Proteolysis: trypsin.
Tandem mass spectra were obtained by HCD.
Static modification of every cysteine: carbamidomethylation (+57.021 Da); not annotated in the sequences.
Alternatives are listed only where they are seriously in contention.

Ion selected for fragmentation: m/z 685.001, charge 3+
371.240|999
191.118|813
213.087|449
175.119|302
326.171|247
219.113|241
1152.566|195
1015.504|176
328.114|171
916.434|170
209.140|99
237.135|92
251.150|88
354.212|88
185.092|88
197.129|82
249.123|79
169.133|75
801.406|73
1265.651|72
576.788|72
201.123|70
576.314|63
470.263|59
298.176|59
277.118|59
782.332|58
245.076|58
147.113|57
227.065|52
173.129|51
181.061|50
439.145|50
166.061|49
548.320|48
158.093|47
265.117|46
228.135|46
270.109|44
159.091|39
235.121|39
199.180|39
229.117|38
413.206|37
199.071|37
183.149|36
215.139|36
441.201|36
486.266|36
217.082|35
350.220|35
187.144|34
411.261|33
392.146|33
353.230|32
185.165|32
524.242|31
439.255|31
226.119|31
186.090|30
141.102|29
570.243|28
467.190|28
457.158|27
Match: AFEDPDIIHVDDTVDPVR (prob. 0.99)
Mods: none; Chemical formula: C90H137N23O32; Share of listed intensity explained: 85%; Bonds covered: 9 of 17; Observed mass: 2051.981 Da; Residues whose order the peaks leave open: A1-F2, E3-I7, D12-V14, P16-V17
Fragment ions: 158.093 is y1-NH3 | 169.133 is internal PV-CO | 173.129 is internal TV-CO | 175.119 is y1 | 185.092 is internal DP-CO | 191.118 is a2 | 197.129 is internal PV | 199.071 is internal DT-H2O | 201.123 is internal TV | 209.140 is internal HV-CO | 213.087 is internal DP | 217.082 is internal DT | 219.113 is b2 | 227.065 is internal ED-H2O | 229.117 is internal DI | 235.121 is y4-NH3^2 | 237.135 is internal HV | 245.076 is internal ED | 249.123 is internal FE-CO | 251.150 is internal IH | 277.118 is internal FE | 326.171 is internal PDI | 328.114 is internal DPD | 350.220 is internal IHV | 353.230 is y3-H2O | 354.212 is y3-NH3 | 371.240 is y3 | 392.146 is internal FED | 413.206 is internal TVDP | 439.255 is internal PDII | 441.201 is internal DPDI | 457.158 is internal EDPD | 467.190 is internal HVDD | 486.266 is y4 | 576.314 is internal PDIIH | 576.788 is y10^2 | 801.406 is y7 | 916.434 is y8 | 1015.504 is y9 | 1152.566 is y10 | 1265.651 is y11